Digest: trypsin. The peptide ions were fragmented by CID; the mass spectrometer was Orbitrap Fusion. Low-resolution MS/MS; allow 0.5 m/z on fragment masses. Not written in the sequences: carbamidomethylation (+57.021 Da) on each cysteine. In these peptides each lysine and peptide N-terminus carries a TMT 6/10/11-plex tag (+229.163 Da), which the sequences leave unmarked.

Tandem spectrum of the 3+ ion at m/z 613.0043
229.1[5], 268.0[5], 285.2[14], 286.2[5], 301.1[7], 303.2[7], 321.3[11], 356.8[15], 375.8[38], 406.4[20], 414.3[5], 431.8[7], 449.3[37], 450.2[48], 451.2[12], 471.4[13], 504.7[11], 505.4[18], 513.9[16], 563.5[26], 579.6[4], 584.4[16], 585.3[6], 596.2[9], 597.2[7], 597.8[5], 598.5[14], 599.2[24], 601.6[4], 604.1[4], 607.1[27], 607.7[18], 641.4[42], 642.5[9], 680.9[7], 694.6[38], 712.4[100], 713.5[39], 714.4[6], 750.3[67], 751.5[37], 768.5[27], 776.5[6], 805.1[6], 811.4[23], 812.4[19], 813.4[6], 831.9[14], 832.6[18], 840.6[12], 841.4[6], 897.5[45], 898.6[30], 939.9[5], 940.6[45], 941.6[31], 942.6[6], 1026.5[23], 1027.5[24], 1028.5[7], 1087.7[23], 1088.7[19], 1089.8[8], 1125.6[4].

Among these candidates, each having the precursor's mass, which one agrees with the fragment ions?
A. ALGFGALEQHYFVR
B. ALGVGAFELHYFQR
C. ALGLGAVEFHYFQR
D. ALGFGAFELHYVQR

C
Matched b and y ions stand at 7 for A, 13 for B, 23 for C and 7 for D.

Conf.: 99%
Peak annotations:
303.2 y2
450.2 y3
750.3 y5
897.5 y6
449.3 y6²⁺
1026.5 y7
513.9 y7²⁺
1125.6 y8
563.5 y8²⁺
599.2 y9²⁺
301.1 b1
414.3 b2
471.4 b3
584.4 b4
641.4 b5
321.3 b5²⁺
356.8 b6²⁺
811.4 b7
406.4 b7²⁺
940.6 b8
1087.7 b9
694.6 b11²⁺
831.9 b13²⁺
285.2 y2-H2O
596.2 y4-NH3
375.8 y5²⁺ or y8³⁺
712.4 b6 or y12²⁺
607.1 prec-H2O³⁺
451.2 y3 13C
585.3 b4 13C
642.5 b5 13C
751.5 y5 13C
898.6 y6 13C
941.6 b8 13C
1088.7 b9 13C